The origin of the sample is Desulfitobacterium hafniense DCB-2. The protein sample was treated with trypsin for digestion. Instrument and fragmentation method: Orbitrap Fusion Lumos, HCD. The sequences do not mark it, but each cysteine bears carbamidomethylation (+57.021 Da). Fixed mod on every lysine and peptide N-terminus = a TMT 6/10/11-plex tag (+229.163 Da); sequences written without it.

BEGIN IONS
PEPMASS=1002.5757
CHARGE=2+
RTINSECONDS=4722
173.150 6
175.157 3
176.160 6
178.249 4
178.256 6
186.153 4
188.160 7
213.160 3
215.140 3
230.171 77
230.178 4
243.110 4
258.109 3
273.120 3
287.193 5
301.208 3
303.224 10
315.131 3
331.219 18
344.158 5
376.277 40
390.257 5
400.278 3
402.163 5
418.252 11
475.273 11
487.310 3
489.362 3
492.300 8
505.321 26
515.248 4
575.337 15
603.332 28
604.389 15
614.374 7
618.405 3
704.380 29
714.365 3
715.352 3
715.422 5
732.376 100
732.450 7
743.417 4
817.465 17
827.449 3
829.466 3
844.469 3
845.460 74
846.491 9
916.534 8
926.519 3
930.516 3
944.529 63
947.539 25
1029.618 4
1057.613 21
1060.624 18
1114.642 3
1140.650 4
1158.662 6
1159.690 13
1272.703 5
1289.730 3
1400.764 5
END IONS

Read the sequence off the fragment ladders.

The precursor ion (m/z 1002.5757, charge 2+) has a neutral mass of 2003.137 Da.

y fragments, read from the C-terminus, starting with one water and one proton (19.018):
y1 376.277: +357.259 = K(+229.16)
y2 505.321: +129.044 = E
y3 604.389: +99.068 = V
y4 732.450: +128.061 = Q
y5 846.491: +114.041 = N
y6 947.539: +101.048 = T
y7 1060.624: +113.085 = L/I
y8 1159.690: +99.066 = V
Step from the last y ion to MH+: 844.45 = a gap, left open

b fragments, read from the N-terminus, starting with one proton (1.007):
b1 331.219: +330.212 = T with the terminal +229.16
b2 418.252: +87.033 = S
b3 475.273: +57.021 = G
b4 603.332: +128.059 = Q
b5 732.376: +129.044 = E
b6 845.460: +113.084 = L/I
b7 944.529: +99.069 = V
b8 1057.613: +113.084 = L/I
b9 1158.662: +101.049 = T
b10 1272.703: +114.041 = N
b11 1400.764: +128.061 = Q
From the final b ion to the whole peptide (MH+ minus water): 585.37 = a gap, left open

Result: TSGQEIVITNQVEK, 2003.130 Da (calculated). The steps do not tell L from I, so the letters chosen there are not shown by the ladders.

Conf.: 0.99
Fragment assignments:
213.160	internal IV
215.140	internal IT
230.171	whole tag
243.110	internal NQ
258.109	internal QE
273.120	internal SGQ
303.224	a1
315.131	internal GQE
331.219	b1
344.158	internal TNQ
376.277	y1
390.257	a2
402.163	internal SGQE
418.252	b2
475.273	b3
487.310	y2-H2O
505.321	y2
575.337	a4
603.332	b4
604.389	y3
704.380	a5
714.365	b5-H2O
715.352	b5-NH3
715.422	y4-NH3
732.376	b5
732.450	y4
817.465	a6
827.449	b6-H2O
829.466	y5-NH3
845.460	b6
846.491	y5
916.534	a7
926.519	b7-H2O
930.516	y6-NH3
944.529	b7
947.539	y6
1029.618	a8
1057.613	b8
1060.624	y7
1140.650	b9-H2O
1158.662	b9
1159.690	y8
1272.703	b10
1400.764	b11